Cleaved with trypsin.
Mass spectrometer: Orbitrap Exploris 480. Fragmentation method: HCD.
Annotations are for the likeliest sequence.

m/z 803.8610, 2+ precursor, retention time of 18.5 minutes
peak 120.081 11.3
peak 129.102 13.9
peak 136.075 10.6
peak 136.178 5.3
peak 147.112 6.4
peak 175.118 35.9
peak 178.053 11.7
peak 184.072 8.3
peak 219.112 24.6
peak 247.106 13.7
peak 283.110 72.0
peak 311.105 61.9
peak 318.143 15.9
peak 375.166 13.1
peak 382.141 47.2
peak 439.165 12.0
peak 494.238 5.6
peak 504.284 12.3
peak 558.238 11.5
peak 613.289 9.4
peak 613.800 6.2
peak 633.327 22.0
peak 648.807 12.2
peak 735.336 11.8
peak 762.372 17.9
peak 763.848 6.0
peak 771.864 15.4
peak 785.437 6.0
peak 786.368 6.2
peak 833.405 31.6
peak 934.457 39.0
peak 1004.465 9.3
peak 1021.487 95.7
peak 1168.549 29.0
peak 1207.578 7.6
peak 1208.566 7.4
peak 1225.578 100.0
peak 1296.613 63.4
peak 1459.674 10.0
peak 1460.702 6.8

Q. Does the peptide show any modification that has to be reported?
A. Yes, the peptide has oxidation on M1.

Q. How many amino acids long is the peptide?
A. 14 residues in total.

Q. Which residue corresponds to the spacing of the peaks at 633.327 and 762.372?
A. A gap of 129.045 fits glutamate (E), residue mass 129.043.

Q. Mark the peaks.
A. {"175.118": "y1 +R", "504.284": "y4 +SNK", "633.327": "y5 +E", "762.372": "y6 +E", "833.405": "y7 +A", "934.457": "y8 +T", "1021.487": "y9 +S", "1168.549": "y10 +F", "1225.578": "y11 +G", "613.289": "y11^2+", "1296.613": "y12 +A", "648.807": "y12^2+", "1459.674": "y13 +Y", "311.105": "b2 +M(ox)Y", "382.141": "b3 +A", "439.165": "b4 +G", "1004.465": "y9-NH3", "1207.578": "y11-H2O", "247.106": "b2-CH4SO", "318.143": "b3-CH4SO", "375.166": "b4-CH4SO", "283.110": "a2", "771.864": "precursor-CH4SO^2+", "120.081": "F immonium", "136.075": "Y immonium"}

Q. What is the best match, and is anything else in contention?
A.
1. M(ox)YAGFSTAEESNKR | almost certain

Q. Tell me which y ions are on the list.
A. y1, y4, y5, y6, y7, y8, y9, y10, y11, y12 and y13.

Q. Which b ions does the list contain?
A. b2, b3 and b4.

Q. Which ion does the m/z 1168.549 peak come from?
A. Ion y10 is the peak at m/z 1168.549: the last 10 residues (FSTAEESNKR), charge 1+.